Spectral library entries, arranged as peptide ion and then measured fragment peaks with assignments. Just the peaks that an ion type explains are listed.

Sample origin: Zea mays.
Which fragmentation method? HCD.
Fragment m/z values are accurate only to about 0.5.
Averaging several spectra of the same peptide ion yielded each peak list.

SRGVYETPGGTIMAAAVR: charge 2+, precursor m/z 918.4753
175.17 <80> y1
227.21 <37> b2-NH3
244.17 <30> b2
257.21 <13> y2-NH3
284.19 <13> b3-NH3
328.27 <14> y3-NH3
383.30 <16> b4-NH3
400.37 <11> b4
416.27 <11> y4
470.29 <12> y5-NH3
487.46 <11> y5
522.47 <12> y11++
535.48 <12> a5
563.47 <12> b5
601.39 <11> y6-NH3
664.49 <19> a6
675.50 <16> b6-NH3
692.49 <74> b6
731.57 <13> y7
746.49 <20> b15++
765.52 <12> a7
793.61 <31> b7
832.48 <11> y8
889.49 <12> y9
909.44 <63> precursor-H2O++
1026.64 <18> y11-NH3
1043.65 <100> y11
1044.61 <33> y11 M+1
1087.55 <15> b11-H2O
1105.72 <23> b11
1144.70 <64> y12
1145.66 <41> y12 M+1
1190.79 <12> a12
1218.79 <19> b12
1219.65 <13> b12 M+1
1255.76 <11> y13-H2O
1273.74 <22> y13
1274.77 <14> y13 M+1
1349.70 <17> b13
1392.82 <12> a14
1436.89 <21> y14
1592.99 <28> y16
1594.11 <22> y16 M+1
1661.94 <20> b17
1662.93 <24> b17 M+1
Certainty: 0.99

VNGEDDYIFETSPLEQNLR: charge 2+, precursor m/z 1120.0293
120.16 <18> Imm-F
136.17 <14> Imm-Y
175.12 <26> y1
214.10 <15> b2
288.13 <14> y2
385.16 <15> y3-NH3
400.08 <20> b4
402.22 <17> y3
513.22 <16> y4-NH3
530.27 <26> y4
630.16 <15> b6
659.33 <13> y5
754.40 <28> y6-H2O
776.21 <15> b7-NH3
869.43 <51> y7
870.46 <27> y7 M+1
920.51 <18> y15++
956.50 <39> y8
957.61 <25> y8 M+1
1057.47 <47> y9
1058.43 <33> y9 M+1
1168.56 <17> y10-H2O
1186.61 <62> y10
1187.55 <35> y10 M+1
1316.60 <16> y11-NH3
1333.63 <100> y11
1334.68 <65> y11 M+1
1446.86 <26> y12
1447.79 <26> y12 M+1
Certainty: 0.99

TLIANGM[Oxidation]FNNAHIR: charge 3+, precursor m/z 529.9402
425.38 <68> y3
496.33 <48> y4
538.37 <45> y9++
595.42 <51> y10++
707.50 <21> b13++ or y6-NH3
724.45 <90> y6
854.55 <22> y7-NH3
871.54 <100> y7
872.62 <28> y7 M+1
Certainty: 0.99

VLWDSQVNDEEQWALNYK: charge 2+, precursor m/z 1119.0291
136.00 <11> Imm-Y
147.22 <14> y1
159.13 <100> Imm-W
185.22 <39> a2
213.15 <37> b2
310.24 <40> y2
371.26 <9> a3
399.33 <11> b3
424.33 <64> y3
425.22 <15> y3 M+1
514.37 <23> b4
537.39 <52> y4
538.41 <17> y4 M+1
573.33 <9> a5
583.44 <9> b5-H2O
601.40 <11> b5
608.46 <69> y5
609.45 <22> y5 M+1
711.43 <13> b6-H2O
729.54 <22> b6
730.58 <9> b6 M+1
794.49 <41> y6
795.45 <20> y6 M+1
810.46 <11> b7-H2O
828.52 <15> b7
922.56 <20> y7
923.70 <10> y7 M+1
1051.59 <24> y8
1052.58 <10> y8 M+1
1180.65 <20> y9
1181.62 <12> y9 M+1
1295.65 <21> y10
1296.71 <14> y10 M+1
1392.69 <12> y11-NH3
1409.69 <69> y11
1410.66 <48> y11 M+1
1508.79 <37> y12
1509.76 <29> y12 M+1
1723.90 <15> y14
1724.96 <12> y14 M+1
1838.93 <10> y15
1839.90 <11> y15 M+1
Certainty: 0.99

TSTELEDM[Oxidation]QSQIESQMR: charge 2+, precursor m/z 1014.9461
171.11 <14> b2-H2O
175.05 <27> y1
290.35 <14> b3
306.16 <31> y2
391.16 <24> a4
401.30 <21> b4-H2O
419.12 <20> b4
434.28 <16> y3
504.28 <13> y4-NH3 or a5
514.26 <34> b5-H2O
521.29 <100> y4
522.32 <25> y4 M+1
627.49 <14> y10++
650.41 <94> y5
651.36 <32> y5 M+1
763.38 <59> y6
764.43 <24> y6 M+1
776.49 <11> b7
874.48 <18> y7-NH3
891.55 <41> y7
892.53 <20> y7 M+1
978.56 <80> y8
979.56 <39> y8 M+1
1106.61 <51> y9
1107.58 <21> y9 M+1
1253.68 <31> y10
1254.52 <12> y10 M+1
1368.64 <47> y11
1369.72 <43> y11 M+1
1497.70 <36> y12
1610.74 <17> y13
Certainty: 0.99